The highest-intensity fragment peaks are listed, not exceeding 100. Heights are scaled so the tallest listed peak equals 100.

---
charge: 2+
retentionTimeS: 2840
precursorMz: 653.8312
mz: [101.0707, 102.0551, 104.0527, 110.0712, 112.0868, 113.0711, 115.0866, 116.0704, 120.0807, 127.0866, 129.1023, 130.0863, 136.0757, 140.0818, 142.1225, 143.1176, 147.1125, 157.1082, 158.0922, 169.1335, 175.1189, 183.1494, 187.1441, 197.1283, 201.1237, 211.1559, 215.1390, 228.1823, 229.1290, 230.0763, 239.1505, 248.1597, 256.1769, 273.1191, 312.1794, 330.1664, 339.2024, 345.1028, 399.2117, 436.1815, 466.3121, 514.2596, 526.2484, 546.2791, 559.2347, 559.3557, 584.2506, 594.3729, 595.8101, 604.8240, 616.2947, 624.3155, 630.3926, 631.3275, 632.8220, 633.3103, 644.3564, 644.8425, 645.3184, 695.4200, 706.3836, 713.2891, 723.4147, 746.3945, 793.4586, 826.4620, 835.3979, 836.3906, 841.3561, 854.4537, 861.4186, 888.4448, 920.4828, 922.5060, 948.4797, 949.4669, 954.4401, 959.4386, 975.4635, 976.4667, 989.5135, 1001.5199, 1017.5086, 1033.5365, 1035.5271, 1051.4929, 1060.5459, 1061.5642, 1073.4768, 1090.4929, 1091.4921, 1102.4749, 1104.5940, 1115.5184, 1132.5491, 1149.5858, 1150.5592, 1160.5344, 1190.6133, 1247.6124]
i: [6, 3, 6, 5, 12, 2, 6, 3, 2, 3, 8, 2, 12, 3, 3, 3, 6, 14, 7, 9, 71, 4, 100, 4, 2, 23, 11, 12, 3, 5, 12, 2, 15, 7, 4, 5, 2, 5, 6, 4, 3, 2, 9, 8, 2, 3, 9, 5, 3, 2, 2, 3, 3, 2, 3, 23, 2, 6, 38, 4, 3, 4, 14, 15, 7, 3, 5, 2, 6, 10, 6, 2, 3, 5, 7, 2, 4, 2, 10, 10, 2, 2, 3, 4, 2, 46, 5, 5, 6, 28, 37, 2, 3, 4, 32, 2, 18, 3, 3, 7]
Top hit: RVPLQEMYDR [confident]
PTMs: none; Calculated mass: 1305.6500 Da; Mass error: -1.6 ppm; Bond coverage: 9 of 9; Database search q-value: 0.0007
Peak assignments: {"175.12": "y1", "584.25": "y4", "713.29": "y5", "841.36": "y6", "954.44": "y7", "1051.49": "y8", "526.25": "y8++", "1150.56": "y9", "256.18": "b2", "466.31": "b4", "594.37": "b5", "723.41": "b6", "854.45": "b7", "1017.51": "b8", "1132.55": "b9", "157.11": "y1-H2O", "158.09": "y1-NH3", "273.12": "y2-NH3", "436.18": "y3-NH3", "239.15": "b2-NH3", "706.38": "b6-NH3", "1115.52": "b9-NH3", "228.18": "a2", "695.42": "a6", "826.46": "a7", "645.32": "parent-NH3++", "169.13": "VP-CO internal", "197.13": "VP internal", "339.20": "PLQ internal", "101.07": "imm. Q", "102.06": "imm. E", "104.05": "imm. M", "112.09": "imm. R-NH3", "136.08": "imm. Y"}
Probably co-isolated: TIDNDLSFSHR [z=2] - b2 215.14, y2 312.18, b3 330.17, y3 399.21, y4 546.28, b5 559.23, y5 633.31, y6 746.39, y7 861.42, y8 975.46, y9 1090.49

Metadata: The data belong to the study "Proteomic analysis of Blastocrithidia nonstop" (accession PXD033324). Conditions of this sample: organism: Blastocrithidia nonstop; strain: p57; material: cells; extract: tryptic peptides (FASP). Proteins were digested with trypsin. Instrument used: LTQ Orbitrap Elite. Fragmentation used: HCD.